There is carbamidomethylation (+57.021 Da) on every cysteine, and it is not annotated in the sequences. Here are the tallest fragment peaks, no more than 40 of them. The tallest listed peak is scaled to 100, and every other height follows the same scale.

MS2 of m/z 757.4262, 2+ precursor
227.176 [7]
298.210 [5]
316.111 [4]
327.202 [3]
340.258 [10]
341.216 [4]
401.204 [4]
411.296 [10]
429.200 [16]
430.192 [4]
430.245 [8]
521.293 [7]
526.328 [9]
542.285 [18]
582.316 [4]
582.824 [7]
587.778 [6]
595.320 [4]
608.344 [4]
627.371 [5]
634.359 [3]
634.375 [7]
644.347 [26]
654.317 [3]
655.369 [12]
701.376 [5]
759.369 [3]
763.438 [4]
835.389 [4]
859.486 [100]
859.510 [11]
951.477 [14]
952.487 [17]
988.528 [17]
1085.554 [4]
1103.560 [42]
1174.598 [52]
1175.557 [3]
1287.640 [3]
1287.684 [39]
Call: IIIADEPGALSTVSK
Estimated confidence: secure, 99%
Molecular formula: C67H116N16O23
Explained intensity: 73%
Source protein: AbrB/MazE/SpoVT family DNA-binding domain-containing protein (NEF87_003652, A0ABY6HX04)
Observed mass: 1512.838 Da
Fragment annotation: b(2) at 227.176 | b(3) at 340.258 | b(4) at 411.296 | int. IADE at 429.200 | y(9)^2 at 430.245 | y(5) at 521.293 | b(5) at 526.328 | a(6) at 627.371 | y(6) at 634.375 | y(13)^2 at 644.347 | b(6) at 655.369 | y(9) at 859.486 | y(10) at 988.528 | y(11)-H2O at 1085.554 | y(11) at 1103.560 | y(12) at 1174.598 | y(13) at 1287.684

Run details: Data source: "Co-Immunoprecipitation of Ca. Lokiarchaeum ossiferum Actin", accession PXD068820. The sample comes from Candidatus Lokiarchaeum ossiferum. Conditions of this sample: material: formaldehyde-crosslinked cell lysate; treatment: IgG beads (control); extract: immunoprecipitation, on-bead digest. Protease: trypsin. The experiment used timsTOF HT as its mass spectrometer.